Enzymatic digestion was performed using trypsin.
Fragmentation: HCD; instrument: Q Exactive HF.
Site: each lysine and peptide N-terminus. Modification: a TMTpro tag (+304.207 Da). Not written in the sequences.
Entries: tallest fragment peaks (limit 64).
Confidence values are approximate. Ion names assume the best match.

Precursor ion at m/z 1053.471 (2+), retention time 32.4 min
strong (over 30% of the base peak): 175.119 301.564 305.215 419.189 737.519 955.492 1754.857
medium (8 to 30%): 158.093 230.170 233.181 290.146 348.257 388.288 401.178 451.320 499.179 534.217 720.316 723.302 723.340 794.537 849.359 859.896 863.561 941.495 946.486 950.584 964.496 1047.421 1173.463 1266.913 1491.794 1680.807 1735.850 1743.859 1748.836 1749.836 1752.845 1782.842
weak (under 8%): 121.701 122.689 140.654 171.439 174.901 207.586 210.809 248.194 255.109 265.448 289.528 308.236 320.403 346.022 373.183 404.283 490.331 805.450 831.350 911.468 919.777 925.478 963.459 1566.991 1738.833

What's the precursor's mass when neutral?
The neutral mass is 2104.927 Da, from (m/z − 1.00728) × 2.

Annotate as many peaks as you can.
158.09 [y1-NH3]; 175.12 [y1]; 290.15 [y2]; 305.22 [intact tag]; 401.18 [y3-H2O]; 419.19 [y3]; 534.22 [y4]; 720.32 [y6]; 737.52 [b1]; 794.54 [b2]; 831.35 [y7-H2O]; 849.36 [y7]; 863.56 [b3-H3PO4]; 1047.42 [y9-H3PO4]

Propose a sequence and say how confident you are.
KGS(+79.97)S(+79.97)EESVDEDR
Posterior probability: 98%

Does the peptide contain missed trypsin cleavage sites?
No cut occurred after K1, so the count is 1.

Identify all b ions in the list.
b1 and b2.